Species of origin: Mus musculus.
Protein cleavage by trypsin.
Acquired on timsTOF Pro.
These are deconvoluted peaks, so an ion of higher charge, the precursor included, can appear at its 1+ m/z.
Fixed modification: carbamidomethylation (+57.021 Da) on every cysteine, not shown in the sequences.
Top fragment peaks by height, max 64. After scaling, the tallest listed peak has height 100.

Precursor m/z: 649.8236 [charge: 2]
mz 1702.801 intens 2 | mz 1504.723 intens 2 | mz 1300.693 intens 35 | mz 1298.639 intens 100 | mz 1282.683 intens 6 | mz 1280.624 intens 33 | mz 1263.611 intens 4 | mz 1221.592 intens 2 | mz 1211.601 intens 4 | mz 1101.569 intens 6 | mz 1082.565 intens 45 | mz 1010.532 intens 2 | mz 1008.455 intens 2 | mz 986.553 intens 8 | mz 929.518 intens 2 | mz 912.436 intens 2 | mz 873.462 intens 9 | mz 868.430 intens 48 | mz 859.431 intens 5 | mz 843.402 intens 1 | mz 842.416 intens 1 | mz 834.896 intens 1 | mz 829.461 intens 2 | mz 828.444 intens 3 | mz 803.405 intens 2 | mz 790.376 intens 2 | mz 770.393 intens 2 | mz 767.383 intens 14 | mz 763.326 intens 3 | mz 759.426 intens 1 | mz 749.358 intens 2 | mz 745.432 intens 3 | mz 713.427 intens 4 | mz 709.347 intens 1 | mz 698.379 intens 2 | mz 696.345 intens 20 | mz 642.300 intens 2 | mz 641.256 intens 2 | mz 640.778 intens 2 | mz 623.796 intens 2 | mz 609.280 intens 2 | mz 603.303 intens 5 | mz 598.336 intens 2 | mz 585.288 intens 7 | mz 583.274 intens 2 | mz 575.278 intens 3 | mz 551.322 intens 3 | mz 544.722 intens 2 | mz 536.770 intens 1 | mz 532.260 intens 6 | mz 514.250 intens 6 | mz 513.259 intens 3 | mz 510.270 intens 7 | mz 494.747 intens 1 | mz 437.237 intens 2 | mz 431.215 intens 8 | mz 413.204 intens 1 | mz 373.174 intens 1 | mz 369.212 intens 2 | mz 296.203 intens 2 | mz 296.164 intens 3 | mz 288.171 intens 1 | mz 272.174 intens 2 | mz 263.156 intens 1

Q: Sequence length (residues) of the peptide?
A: A total of 10 residues.

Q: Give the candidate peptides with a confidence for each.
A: {"SEK(hib)TAWTFSR": 0.90}

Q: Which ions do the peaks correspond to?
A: parent (1298.639), y7 (868.430), y8 (1082.565), y5 (696.345), y6 (767.383), b3 (431.215), b5-18 (585.288), y4 (510.270), b4 (532.260), b4-18 (514.250), b5 (603.303), y9 (1211.601), b3-18 (413.204)

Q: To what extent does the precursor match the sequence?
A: +1.8 ppm, based on a calculated m/z of 649.8224.

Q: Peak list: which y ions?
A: y4, y5, y6, y7, y8 and y9.

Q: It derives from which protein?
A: Lactoylglutathione lyase (Glo1, Q9CPU0), residues 86 to 95.